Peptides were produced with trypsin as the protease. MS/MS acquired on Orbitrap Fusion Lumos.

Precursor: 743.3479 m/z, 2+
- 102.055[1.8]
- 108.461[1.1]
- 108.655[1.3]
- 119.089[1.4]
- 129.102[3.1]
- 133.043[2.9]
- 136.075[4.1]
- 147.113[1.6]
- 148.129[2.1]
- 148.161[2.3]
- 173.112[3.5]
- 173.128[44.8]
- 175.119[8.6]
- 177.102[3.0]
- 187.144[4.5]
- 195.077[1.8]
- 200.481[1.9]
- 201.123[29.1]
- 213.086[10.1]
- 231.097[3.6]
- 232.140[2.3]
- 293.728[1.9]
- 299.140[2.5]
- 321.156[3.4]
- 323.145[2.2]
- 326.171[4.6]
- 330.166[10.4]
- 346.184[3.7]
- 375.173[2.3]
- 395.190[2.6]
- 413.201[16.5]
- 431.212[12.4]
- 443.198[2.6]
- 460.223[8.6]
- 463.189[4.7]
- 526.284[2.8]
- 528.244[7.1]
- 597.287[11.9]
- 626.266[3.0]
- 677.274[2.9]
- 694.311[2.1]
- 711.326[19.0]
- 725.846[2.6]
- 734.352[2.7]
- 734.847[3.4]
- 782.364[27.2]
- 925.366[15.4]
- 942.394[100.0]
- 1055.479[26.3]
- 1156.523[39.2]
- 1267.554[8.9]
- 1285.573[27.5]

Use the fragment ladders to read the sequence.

The precursor m/z of 743.3479 at charge 2+ translates to a neutral mass of 1484.681 Da.

Here is the y series, read from the C-terminus and starting from water plus a proton (19.018):
y1 175.119: +156.101 = R
y2 232.140: +57.021 = G
y3 346.184: +114.044 = N
y4 460.223: +114.039 = N
y5 597.287: +137.064 = H
y6 711.326: +114.039 = N
y7 782.364: +71.038 = A
y8 942.394: +160.030 = C(+57.02)
y9 1055.479: +113.085 = L/I
y10 1156.523: +101.044 = T
y11 1285.573: +129.050 = E
Delta (MH+ - last y): 200.12 = a gap, perhaps L/I + S, or T + V

b ions in order from the N-terminus, measured from a proton (1.007):
b2 201.123: +200.116 = a gap, perhaps L/I + S, or T + V
b3 330.166: +129.043 = E
b4 431.212: +101.046 = T

These steps get as far as <200.116>ETLC(+57.02)ANHNNGR, leaving the gaps open. Each L may be isoleucine.

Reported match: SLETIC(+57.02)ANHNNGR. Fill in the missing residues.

- SL: calculated 200.116, observed 200.116
The whole peptide comes to 1484.679 Da, against 1484.681 measured.

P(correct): 0.99
Marked peaks: [(942.394, "y8"), (173.128, "a2"), (1156.523, "y10"), (201.123, "b2"), (1285.573, "y11"), (782.364, "y7"), (1055.479, "y9"), (711.326, "y6"), (413.201, "b4-H2O"), (925.366, "y8-NH3"), (431.212, "b4"), (597.287, "y5"), (330.166, "b3"), (213.086, "int(ET-H2O)"), (1267.554, "y11-H2O"), (460.223, "y4"), (175.119, "y1"), (528.244, "y9^2"), (463.189, "y8-NH3^2"), (346.184, "y3"), (231.097, "int(ET)"), (133.043, "imm. C(cam)"), (526.284, "b5-H2O"), (443.198, "y4-NH3"), (232.140, "y2"), (323.145, "int(ANH)"), (102.055, "imm. E")]